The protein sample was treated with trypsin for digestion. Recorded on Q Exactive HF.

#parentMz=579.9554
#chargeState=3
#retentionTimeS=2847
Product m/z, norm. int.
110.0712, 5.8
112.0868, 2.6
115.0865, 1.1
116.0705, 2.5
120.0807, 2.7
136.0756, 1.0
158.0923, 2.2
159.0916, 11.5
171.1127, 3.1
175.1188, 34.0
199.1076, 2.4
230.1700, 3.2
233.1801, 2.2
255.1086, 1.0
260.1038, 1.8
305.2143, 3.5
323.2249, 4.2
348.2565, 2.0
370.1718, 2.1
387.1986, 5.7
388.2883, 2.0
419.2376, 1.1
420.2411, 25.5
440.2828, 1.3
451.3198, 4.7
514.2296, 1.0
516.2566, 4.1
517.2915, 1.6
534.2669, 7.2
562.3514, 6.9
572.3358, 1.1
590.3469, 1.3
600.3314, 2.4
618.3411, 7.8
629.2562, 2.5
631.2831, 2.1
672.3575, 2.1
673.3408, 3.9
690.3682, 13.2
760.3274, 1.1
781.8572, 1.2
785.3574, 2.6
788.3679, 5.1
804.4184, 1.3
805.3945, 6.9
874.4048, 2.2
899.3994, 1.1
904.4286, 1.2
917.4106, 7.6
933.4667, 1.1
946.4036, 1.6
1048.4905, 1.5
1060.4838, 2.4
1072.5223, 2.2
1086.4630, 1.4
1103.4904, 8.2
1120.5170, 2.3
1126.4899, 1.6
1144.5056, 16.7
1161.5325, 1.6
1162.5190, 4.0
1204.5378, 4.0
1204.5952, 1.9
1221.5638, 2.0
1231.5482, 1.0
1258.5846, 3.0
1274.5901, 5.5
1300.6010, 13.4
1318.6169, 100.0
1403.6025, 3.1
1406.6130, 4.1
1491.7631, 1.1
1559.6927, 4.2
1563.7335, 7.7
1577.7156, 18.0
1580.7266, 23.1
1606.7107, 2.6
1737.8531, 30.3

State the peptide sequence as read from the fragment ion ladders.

Precursor record: m/z 579.9554 | charge 3+ | neutral mass 1736.844 Da.

Take water plus a proton (19.018) as the start and read the y series from the C-terminus:
y1 175.1188: +156.1010 = R
y3 387.1986: +212.0798 = a gap that fits D + P (order open)
y4 534.2669: +147.0683 = F
y5 690.3682: +156.1013 = R
y6 805.3945: +115.0263 = D
y8 1120.5170: +315.1225 = a gap that fits E + W (order open)
y9 1221.5638: +101.0468 = T
y10 1318.6169: +97.0531 = P
How far from the last y ion to MH+? 419.23 = D with the terminal +304.21

b series, N-terminal residue first, counted from a proton (1.007):
b1 420.2411: +419.2338 = D with the terminal +304.21
b2 517.2915: +97.0504 = P
b3 618.3411: +101.0496 = T
b4 804.4184: +186.0773 = W
b5 933.4667: +129.0483 = E
b6 1048.4905: +115.0238 = D
b7 1204.5952: +156.1047 = R
b? 1563.7335: +359.1383 = unidentified residues
Remainder from the last b ion to MH+ minus water: 156.11 = R

Partial sequence: (+304.21)-DPTWEDRF<gap 212.0798>R.

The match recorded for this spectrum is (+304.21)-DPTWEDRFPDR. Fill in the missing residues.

- PD: calculated 212.080, observed 212.0798
The peptide's calculated mass is 1736.844 Da.

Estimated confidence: 99%
What each peak is: {"immonium R-NH3": 112.0868, "immonium F": 120.0807, "y1-NH3": 158.0923, "immonium W": 159.0916, "int(PT-CO)": 171.1127, "y1": 175.1188, "int(PT)": 199.1076, "tag ion": 305.2143, "y3-NH3": 370.1718, "y3": 387.1986, "b1": 420.2411, "int(PTWE)": 514.2296, "y4-H2O": 516.2566, "b2": 517.2915, "y4": 534.2669, "a3": 590.3469, "b3-H2O": 600.3314, "b3": 618.3411, "int(PTWED)": 629.2562, "y5-H2O": 672.3575, "y5-NH3": 673.3408, "y5": 690.3682, "int(PTWEDR)": 785.3574, "y6-NH3": 788.3679, "b4": 804.4184, "y6": 805.3945, "y7-NH3": 917.4106, "b5": 933.4667, "b6": 1048.4905, "y8-NH3": 1103.4904, "y8": 1120.5170, "y9-NH3": 1204.5378, "b7": 1204.5952, "y9": 1221.5638, "y10-H2O": 1300.6010, "y10": 1318.6169, "b10": 1563.7335, "precursor": 1737.8531}